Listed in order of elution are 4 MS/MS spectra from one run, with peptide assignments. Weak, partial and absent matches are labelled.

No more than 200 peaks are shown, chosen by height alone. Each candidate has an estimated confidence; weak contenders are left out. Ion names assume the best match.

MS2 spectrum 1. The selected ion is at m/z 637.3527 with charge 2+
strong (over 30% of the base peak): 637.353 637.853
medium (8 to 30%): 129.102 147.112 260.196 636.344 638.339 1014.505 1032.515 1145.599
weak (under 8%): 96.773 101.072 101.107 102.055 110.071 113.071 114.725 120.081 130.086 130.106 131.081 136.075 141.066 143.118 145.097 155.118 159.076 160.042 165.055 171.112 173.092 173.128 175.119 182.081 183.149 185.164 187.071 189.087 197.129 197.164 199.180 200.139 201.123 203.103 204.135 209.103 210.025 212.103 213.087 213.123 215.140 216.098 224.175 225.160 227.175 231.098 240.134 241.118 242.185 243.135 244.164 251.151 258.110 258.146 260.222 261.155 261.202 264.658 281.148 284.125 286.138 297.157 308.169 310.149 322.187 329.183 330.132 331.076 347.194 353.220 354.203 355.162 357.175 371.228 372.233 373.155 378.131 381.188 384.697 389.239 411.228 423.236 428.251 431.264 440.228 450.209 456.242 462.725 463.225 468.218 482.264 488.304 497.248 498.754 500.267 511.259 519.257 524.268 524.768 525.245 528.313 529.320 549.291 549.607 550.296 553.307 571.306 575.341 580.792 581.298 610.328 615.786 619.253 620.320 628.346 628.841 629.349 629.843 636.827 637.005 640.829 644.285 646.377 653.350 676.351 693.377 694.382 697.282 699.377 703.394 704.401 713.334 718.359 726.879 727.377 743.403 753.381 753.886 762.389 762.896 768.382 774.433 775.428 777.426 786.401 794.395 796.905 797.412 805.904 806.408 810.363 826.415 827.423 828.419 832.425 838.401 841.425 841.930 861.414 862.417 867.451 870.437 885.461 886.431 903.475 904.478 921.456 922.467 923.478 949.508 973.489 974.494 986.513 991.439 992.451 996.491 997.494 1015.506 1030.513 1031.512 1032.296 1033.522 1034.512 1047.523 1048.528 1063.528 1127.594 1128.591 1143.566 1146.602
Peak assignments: 175.119 y1 +R, 575.341 y5, 703.394 y6 +Q, 774.433 y7 +A, 903.475 y8 +E, 1145.599 y10 +EL, 258.146 b2 +KE, 371.228 b3 +L, 500.267 b4 +E, 571.306 b5 +A, 699.377 b6 +Q, 885.461 y8-H2O, 886.431 y8-NH3, 1127.594 y10-H2O, 240.134 b2-H2O, 241.118 b2-NH3, 353.220 b3-H2O, 354.203 b3-NH3, 482.264 b4-H2O, 553.307 b5-H2O, 101.107 a1, 628.346 p-H2O^2, 628.841 p-NH3^2, 637.353 p^2, 101.072 Q immonium, 102.055 E immonium, 372.233 b3 iso1, 637.853 p^2 iso1, 704.401 y6 iso1, 904.478 y8 iso1, 1128.591 y10-H2O iso1, 1146.602 y10 iso1
Candidates:
  KELEAQMLVGR | 99%
Elemental formula: C54H96N16O17S
Matched intensity: 42%
Observed mass: 1272.691 Da

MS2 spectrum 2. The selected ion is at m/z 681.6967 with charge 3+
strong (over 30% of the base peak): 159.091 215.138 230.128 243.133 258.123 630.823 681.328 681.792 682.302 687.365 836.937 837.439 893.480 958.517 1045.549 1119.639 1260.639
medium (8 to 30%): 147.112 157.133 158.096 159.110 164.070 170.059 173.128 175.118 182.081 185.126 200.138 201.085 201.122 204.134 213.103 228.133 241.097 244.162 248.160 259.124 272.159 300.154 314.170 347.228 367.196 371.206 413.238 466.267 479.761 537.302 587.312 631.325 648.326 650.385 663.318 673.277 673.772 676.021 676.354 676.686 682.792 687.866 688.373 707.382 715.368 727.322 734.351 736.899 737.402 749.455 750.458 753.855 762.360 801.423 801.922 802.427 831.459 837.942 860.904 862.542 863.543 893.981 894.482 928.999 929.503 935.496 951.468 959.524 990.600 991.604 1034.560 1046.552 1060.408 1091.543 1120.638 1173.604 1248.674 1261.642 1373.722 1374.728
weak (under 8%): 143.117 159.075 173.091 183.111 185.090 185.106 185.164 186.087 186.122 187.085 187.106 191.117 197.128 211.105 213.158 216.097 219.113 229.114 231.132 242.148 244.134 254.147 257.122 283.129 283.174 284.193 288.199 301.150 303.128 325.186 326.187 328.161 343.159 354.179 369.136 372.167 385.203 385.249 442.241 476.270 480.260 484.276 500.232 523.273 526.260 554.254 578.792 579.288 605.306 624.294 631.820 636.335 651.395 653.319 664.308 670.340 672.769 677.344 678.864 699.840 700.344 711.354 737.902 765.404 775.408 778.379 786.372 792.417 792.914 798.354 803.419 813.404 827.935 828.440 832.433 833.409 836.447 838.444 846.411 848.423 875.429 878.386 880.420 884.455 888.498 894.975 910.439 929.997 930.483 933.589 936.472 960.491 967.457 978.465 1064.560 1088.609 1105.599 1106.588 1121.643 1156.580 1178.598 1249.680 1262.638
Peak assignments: 147.112 y1 +K, 248.160 y2 +T, 347.228 y3 +V, 476.270 y4 +E, 605.306 y5 +E, 676.354 y6 +A, 958.517 y8 +PK[Carbamidomethyl], 479.761 y8^2, 1045.549 y9 +S, 523.273 y9^2, 1173.604 y10 +Q, 587.312 y10^2, 1260.639 y11 +S, 630.823 y11^2, 1373.722 y12 +L, 687.365 y12^2, 736.899 y13^2 +V, 801.423 y14^2 +E, 836.937 y15^2 +A, 893.480 y16^2 +I, 928.999 y17^2 +A, 258.123 b2 +WA, 371.206 b3 +I, 442.241 b4 +A, 1156.580 y10-NH3, 578.792 y10-NH3^2, 792.417 y14-H2O^2, 827.935 y15-H2O^2, 775.408 b14-H2O^2, 230.128 a2, 676.021 p-NH3^3, 157.133 internal-AI-CO, 173.091 internal-AE-CO, 173.128 internal-LS-CO, 183.111 internal-LS-H2O, 185.090 internal-SP, 185.126 internal-AI, 185.164 internal-VL-CO, 201.085 internal-AE, 201.122 internal-LS, 213.158 internal-VL, 216.097 internal-SQ, 283.174 internal-PK[Carbamidomethyl], 300.154 internal-AEV, 303.128 internal-SQS, 314.170 internal-IAE, 413.238 internal-IAEV, 159.091 W immonium, 231.132 a2 iso1, 259.124 b2 iso1, 480.260 y8^2 iso1, 631.325 y11^2 iso1, 687.866 y12^2 iso1, 688.373 y12^2 iso2, 737.402 y13^2 iso1, 737.902 y13^2 iso2, 792.914 y14-H2O^2 iso1, 801.922 y14^2 iso1, 802.427 y14^2 iso2, 828.440 y15-H2O^2 iso1, 837.439 y15^2 iso1, 837.942 y15^2 iso2, 838.444 y15^2 iso3, 893.981 y16^2 iso1, 894.482 y16^2 iso2, 929.503 y17^2 iso1, 929.997 y17^2 iso2, 959.524 y8 iso1, 1046.552 y9 iso1, 1261.642 y11 iso1, 1262.638 y11 iso2, 1374.728 y12 iso1
Candidates:
  WAIAEVLSQSPK[Carbamidomethyl]AEEVTK | 70%
Observed mass: 2042.068 Da

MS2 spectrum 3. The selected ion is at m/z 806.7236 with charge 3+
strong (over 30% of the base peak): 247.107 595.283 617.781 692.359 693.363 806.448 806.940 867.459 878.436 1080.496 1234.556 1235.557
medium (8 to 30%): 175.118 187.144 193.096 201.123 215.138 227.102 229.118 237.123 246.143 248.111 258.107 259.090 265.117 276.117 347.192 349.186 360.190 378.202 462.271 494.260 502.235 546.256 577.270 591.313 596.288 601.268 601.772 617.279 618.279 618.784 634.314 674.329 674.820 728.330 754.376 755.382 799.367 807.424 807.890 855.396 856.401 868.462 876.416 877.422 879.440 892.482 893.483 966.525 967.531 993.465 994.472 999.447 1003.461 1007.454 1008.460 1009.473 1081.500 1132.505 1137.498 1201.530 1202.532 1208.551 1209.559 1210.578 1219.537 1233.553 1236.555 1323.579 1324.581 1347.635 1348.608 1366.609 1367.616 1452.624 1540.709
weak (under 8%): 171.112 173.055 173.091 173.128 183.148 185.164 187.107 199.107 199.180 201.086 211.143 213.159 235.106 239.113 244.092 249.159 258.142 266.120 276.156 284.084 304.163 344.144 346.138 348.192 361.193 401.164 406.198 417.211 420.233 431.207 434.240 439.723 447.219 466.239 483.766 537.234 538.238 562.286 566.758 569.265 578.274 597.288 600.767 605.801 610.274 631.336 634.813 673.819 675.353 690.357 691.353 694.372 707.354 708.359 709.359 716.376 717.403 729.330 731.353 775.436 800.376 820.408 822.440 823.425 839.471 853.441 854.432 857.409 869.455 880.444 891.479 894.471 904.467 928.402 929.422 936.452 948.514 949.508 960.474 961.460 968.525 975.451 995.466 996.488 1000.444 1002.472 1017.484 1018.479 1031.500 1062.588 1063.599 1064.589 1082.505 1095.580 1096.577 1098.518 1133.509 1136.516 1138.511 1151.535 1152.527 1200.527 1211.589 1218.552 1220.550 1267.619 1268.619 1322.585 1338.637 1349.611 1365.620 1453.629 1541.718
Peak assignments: 276.156 y2 +EK, 347.192 y3 +A, 494.260 y4 +F, 692.359 y6 +PT, 878.436 y7 +W, 439.723 y7^2, 993.465 y8 +D, 1080.496 y9 +S, 1151.535 y10 +A, 1208.551 y11 +G, 1323.579 y12 +D, 1452.624 y13 +E, 349.186 b2 +YK[Carbamidomethyl], 462.271 b3 +I, 591.313 b4 +E, 754.376 b5 +Y, 867.459 b6 +I, 966.525 b7 +V, 483.766 b7^2, 1095.580 b8 +E, 605.801 b9^2 +D, 1267.619 b10 +G, 634.314 b10^2, 1540.709 b13 +ASD, 1136.516 b19^2, 258.142 y2-H2O, 431.207 y7-NH3^2, 975.451 y8-H2O, 948.514 b7-H2O, 244.092 internal-DGA, 344.144 internal-VED, 401.164 internal-VEDG, 406.198 internal-IEY, 417.211 internal-PTFA, 546.256 internal-PTFAE, 348.192 y3 iso1, 634.813 b10^2 iso1, 693.363 y6 iso1, 694.372 y6 iso2, 755.382 b5 iso1, 868.462 b6 iso1, 879.440 y7 iso1, 880.444 y7 iso2, 967.531 b7 iso1, 994.472 y8 iso1, 1081.500 y9 iso1, 1082.505 y9 iso2, 1096.577 b8 iso1, 1209.559 y11 iso1, 1268.619 b10 iso1, 1324.581 y12 iso1, 1453.629 y13 iso1, 1541.718 b13 iso1
Candidates:
  YK[Carbamidomethyl]IEYIVEDGASDWPTFAEK | 65%
  [Carbamidomethyl]-YKIEYIVEDGASDWPTFAEK | 5%
The site of the modification is ambiguous.
Observed mass: 2417.149 Da

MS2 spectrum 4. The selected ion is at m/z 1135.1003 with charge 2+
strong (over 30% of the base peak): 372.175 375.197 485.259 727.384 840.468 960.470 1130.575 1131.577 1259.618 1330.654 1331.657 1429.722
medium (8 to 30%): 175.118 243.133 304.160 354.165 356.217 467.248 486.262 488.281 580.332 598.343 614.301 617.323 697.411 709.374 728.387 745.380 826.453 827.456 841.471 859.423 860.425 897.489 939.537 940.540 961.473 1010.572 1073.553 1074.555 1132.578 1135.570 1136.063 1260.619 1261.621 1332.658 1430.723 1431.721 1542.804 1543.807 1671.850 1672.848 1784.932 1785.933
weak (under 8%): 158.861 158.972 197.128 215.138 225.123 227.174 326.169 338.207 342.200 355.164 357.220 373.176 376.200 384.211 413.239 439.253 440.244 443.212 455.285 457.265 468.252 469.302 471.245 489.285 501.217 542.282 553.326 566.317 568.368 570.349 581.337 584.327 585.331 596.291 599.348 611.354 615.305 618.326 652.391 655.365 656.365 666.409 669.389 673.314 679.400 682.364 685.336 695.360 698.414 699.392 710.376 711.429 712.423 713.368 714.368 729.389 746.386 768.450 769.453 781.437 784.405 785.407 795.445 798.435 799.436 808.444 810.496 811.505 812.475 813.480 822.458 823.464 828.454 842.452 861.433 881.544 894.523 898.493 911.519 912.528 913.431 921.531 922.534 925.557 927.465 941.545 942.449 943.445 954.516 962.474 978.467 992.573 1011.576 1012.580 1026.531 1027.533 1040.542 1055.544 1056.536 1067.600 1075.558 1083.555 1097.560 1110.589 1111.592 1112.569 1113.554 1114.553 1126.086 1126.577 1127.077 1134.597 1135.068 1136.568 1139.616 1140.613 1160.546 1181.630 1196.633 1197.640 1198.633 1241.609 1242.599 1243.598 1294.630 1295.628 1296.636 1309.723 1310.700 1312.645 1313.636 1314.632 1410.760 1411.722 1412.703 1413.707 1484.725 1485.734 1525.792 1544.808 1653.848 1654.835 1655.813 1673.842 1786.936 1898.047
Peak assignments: -
Candidates: unassigned
Observed mass: 2268.186 Da

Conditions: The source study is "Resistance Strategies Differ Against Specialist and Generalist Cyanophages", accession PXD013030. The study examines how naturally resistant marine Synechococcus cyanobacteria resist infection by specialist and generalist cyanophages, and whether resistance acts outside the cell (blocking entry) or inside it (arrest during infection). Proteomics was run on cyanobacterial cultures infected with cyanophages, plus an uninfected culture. Sample conditions: organism: Synechococcus; treatment: cyanophage infection. The protease here was trypsin. Setup: Q Exactive, HCD.